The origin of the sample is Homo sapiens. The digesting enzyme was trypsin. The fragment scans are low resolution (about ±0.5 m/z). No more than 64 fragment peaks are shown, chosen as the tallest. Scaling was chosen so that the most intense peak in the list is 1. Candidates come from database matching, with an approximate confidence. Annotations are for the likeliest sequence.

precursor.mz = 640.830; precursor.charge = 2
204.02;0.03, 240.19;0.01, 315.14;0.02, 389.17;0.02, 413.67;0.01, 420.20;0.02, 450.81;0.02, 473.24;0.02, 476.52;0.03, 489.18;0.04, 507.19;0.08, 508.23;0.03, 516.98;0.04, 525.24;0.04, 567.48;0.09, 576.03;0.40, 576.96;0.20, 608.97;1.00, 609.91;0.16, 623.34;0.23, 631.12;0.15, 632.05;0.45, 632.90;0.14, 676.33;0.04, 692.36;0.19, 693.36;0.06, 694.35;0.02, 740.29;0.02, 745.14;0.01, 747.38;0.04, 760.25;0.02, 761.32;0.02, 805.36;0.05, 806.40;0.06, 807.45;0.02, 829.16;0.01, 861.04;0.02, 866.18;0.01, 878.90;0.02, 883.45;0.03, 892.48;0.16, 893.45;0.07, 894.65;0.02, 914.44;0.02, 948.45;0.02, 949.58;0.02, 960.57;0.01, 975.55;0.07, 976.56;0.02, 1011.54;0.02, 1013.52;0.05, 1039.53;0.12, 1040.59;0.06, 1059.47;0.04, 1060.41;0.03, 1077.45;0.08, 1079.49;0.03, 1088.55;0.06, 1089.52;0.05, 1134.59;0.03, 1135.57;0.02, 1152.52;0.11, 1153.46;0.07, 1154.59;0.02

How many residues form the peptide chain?
The peptide has 12 residues.

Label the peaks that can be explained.
204.02  y2
315.14  y3-H2O
420.20  y4
489.18  y5-H2O
507.19  y5
508.23  y5 isotope
632.05  precursor-H2O(2+)
692.36  y7
693.36  y7 isotope
805.36  y8
892.48  y9
893.45  y9 isotope
948.45  b9
1039.53  y10
1040.59  y10 isotope
1059.47  b10-H2O
1077.45  b10
1152.52  y11
1153.46  y11 isotope

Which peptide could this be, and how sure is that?
KLM[Oxidation]SLANSSEGK
Conf.: very high

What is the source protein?
Thyroid receptor-interacting protein 11 (TRIP11, Q15643), residues 1767 to 1778.

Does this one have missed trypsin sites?
The sequence shows 1: after K1.

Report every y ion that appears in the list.
y2, y4, y5, y7, y8, y9, y10 and y11.

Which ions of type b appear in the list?
b9 and b10.